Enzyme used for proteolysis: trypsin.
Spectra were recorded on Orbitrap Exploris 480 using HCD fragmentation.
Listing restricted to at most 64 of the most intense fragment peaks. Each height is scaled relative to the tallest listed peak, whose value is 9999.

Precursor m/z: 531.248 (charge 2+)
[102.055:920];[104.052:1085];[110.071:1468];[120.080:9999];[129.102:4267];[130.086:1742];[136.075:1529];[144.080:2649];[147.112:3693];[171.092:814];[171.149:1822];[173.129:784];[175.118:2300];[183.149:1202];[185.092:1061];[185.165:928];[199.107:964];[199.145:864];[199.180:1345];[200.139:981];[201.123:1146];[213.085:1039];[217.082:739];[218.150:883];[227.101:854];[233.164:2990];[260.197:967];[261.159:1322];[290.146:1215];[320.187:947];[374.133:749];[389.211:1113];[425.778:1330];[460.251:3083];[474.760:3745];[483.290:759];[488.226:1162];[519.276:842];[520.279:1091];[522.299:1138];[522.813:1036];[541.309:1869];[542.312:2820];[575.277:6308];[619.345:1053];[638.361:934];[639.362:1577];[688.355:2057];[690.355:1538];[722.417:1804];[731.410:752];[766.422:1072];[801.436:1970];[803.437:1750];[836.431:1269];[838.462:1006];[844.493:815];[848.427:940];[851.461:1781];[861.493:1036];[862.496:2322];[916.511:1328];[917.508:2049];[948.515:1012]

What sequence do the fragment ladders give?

The 2+ precursor ion, m/z 531.248, has neutral mass 1060.481 Da.

y-ion ladder, read starting at the C-terminus, from H2O plus a proton (19.018):
y1 175.118: +156.100 = R
y2 290.146: +115.028 = D
y3 389.211: +99.065 = V
y4 460.251: +71.040 = A
y5 575.277: +115.026 = D
y6 688.355: +113.078 = L/I
Mass difference, last y ion to MH+: 373.13 = an unread stretch

Combined: (373.13 Da)LDAVDR. These steps give only the mass of each gap. I and L are not distinguished.

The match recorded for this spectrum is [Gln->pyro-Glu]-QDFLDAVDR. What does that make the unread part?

[Gln->pyro-Glu]-QDF weighs 373.127, for the gap of 373.13.
Total: 1060.483 Da calculated, 1060.481 Da from the precursor.

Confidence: confident
Ions assigned: 120.08 (immonium F) | 575.28 (y(5)) | 460.25 (y(4)) | 175.12 (y(1)) | 688.36 (y(6)) | 290.15 (y(2)) | 389.21 (y(3)) | 374.13 (b(3))